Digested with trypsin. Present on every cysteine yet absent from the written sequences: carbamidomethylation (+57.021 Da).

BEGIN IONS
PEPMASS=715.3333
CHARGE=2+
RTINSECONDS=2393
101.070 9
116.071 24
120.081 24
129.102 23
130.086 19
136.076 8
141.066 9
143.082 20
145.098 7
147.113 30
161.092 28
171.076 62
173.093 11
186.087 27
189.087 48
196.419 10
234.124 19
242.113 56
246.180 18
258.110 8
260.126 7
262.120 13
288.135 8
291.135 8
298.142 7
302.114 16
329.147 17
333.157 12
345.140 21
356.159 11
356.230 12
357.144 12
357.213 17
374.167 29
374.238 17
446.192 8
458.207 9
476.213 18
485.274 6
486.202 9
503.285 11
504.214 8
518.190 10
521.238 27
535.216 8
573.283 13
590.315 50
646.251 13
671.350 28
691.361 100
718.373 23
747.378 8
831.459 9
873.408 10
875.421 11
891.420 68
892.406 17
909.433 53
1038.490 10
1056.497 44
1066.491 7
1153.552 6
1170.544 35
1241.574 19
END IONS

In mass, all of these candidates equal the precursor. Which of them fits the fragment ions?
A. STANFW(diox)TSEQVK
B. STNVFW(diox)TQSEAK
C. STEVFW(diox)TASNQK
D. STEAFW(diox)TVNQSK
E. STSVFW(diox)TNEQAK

Best fit: A
Matched b and y fragment ions: 14 for A, 3 for B, 3 for C, 3 for D and 3 for E.

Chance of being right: 90%
Assigned peaks: 101.070 (Q immonium), 120.081 (F immonium), 129.102 (y1-H2O), 130.086 (y1-NH3), 145.098 (internal TA-CO), 147.113 (y1), 161.092 (a2), 171.076 (b2-H2O), 173.093 (internal TA), 186.087 (internal AN), 189.087 (b2), 234.124 (internal NF-CO), 242.113 (b3-H2O), 246.180 (y2), 258.110 (internal EQ), 260.126 (b3), 262.120 (internal NF), 333.157 (internal ANF), 345.140 (internal SEQ), 356.159 (b4-H2O), 356.230 (y3-H2O), 357.144 (b4-NH3), 357.213 (y3-NH3), 374.167 (b4), 374.238 (y3), 446.192 (internal TSEQ), 485.274 (y4-H2O), 503.285 (y4), 504.214 (b5-NH3), 521.238 (b5), 573.283 (y5-NH3), 590.315 (y5), 691.361 (y6), 891.420 (y7-H2O), 892.406 (y7-NH3), 909.433 (y7), 1038.490 (y8-H2O), 1056.497 (y8), 1170.544 (y9), 1241.574 (y10)